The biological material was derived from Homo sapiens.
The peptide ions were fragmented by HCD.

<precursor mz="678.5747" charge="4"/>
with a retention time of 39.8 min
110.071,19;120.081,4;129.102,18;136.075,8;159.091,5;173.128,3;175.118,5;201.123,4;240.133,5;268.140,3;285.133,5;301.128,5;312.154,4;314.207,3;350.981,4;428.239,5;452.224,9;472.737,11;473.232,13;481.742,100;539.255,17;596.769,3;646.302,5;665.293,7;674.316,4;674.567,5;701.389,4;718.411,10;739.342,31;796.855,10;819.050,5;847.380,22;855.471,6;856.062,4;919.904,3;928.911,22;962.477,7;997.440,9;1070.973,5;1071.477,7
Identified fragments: 175.118: y1 +R, 452.224: y3 +NY, 962.477: y7, 481.742: y7(2+), 539.255: y8(2+) +D, 596.769: y9(2+) +D, 646.302: y10(2+) +V, 739.342: y11(2+) +W, 796.855: y12(2+) +D, 847.380: y13(2+) +T, 928.911: y14(2+) +Y, 997.440: y15(2+) +H, 665.293: y15(3+), 1070.973: y16(2+) +F, 718.411: b6, 855.471: b7 +H, 428.239: b7(2+), 472.737: y7-H2O(2+), 473.232: y7-NH3(2+), 919.904: y14-H2O(2+), 240.133: b2-H2O, 701.389: b6-NH3, 674.316: p-NH3(4+), 173.128: int(SI-CO), 201.123: int(SI), 285.133: int(FH), 301.128: int(HY), 314.207: int(SIL), 110.071: Imm-H, 120.081: Imm-F, 136.075: Imm-Y, 159.091: Imm-W, 674.567: p-NH3(4+) iso1, 1071.477: y16(2+) iso1
Interpretation: KESILFHYTDWVDDQRPENYR
Match confidence: 99%
Modified residues: none
Molecular formula: C122H175N33O38
Explained intensity: 91%
Taxon: Homo sapiens